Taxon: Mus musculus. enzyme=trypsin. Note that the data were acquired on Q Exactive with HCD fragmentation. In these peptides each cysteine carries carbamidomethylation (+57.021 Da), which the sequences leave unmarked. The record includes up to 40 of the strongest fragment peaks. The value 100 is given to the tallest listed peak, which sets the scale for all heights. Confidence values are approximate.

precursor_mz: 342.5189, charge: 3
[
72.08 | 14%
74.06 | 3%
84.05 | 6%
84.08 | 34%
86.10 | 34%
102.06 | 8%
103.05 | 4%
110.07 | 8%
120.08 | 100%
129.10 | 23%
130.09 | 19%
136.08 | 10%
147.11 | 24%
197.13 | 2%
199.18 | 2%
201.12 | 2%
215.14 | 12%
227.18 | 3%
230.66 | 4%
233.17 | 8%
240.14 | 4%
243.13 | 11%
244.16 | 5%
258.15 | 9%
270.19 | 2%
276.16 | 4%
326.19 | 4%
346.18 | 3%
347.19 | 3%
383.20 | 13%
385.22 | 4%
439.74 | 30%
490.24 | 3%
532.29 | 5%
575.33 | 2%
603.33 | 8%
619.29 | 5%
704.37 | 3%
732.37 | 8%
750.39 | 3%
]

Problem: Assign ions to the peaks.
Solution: y1 +K 147.11; y1^2 74.06; y2 +E 276.16; y3 +A 347.19; y6^2 +RN(deam)F 383.20; y7^2 +I 439.74; b4 532.29; y1-18 129.10; y1-17 130.09; y2-18 258.15; a2 233.17; IR internal 270.19; IRN(deam) internal 385.22; RN(deam)FA internal 490.24; imm. E-18 84.05; imm. K-17 84.08; imm. L/I 86.10; imm. E 102.06; imm. F 120.08

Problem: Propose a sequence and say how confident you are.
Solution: FIRN(deam)FAEK
Estimated confidence: 0.99

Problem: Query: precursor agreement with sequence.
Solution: Computed m/z 342.5187, giving +0.7 ppm error.

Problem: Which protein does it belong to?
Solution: ATP synthase F(0) complex subunit g, mitochondrial (Atp5mg, Q9CPQ8), residues 4 to 11.